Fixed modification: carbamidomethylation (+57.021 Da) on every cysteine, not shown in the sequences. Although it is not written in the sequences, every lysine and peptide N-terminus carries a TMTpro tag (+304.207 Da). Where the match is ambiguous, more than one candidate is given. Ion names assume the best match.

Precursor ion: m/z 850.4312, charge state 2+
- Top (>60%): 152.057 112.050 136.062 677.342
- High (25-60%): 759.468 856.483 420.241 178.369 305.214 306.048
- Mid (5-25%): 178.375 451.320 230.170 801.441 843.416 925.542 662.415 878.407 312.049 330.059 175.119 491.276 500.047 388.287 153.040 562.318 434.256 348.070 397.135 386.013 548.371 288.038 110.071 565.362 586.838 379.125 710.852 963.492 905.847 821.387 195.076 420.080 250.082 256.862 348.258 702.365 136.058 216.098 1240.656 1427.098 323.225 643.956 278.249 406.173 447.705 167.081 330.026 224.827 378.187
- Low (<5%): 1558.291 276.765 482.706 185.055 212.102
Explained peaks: tag ion = 305.214 | b1 = 420.241 | y1 = 451.320 | b2 = 491.276 | b3 = 562.318 | y2 = 565.362 | y3 = 662.415 | b4 = 677.342 | y4 = 759.468 | precursor-98(2+) = 801.441 | b6-98 = 843.416 | y6-98 = 925.542
Peptide matches:
  DAADPS(+79.97)PPNK	confident, 99%
Mods: phosphorylation on S6
Molecular formula: C58[13C]14H117N14[15N]4O26P
Matched intensity: 29%
Backbone bonds with an ion: 8 of 9
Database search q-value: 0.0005
Taxon: Mus musculus
Measured neutral mass: 1698.848 Da
Order not fixed by the main ion series: P5-S6

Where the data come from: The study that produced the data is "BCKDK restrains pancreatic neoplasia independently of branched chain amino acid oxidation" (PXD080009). In terms of species, the sample is from Mus musculus. Conditions of this sample: material: pancreas tissue; extract: phosphopeptide enrichment (Fe-NTA). Digestion enzyme: trypsin. Acquisition details: instrument Orbitrap Fusion Lumos, fragmentation HCD.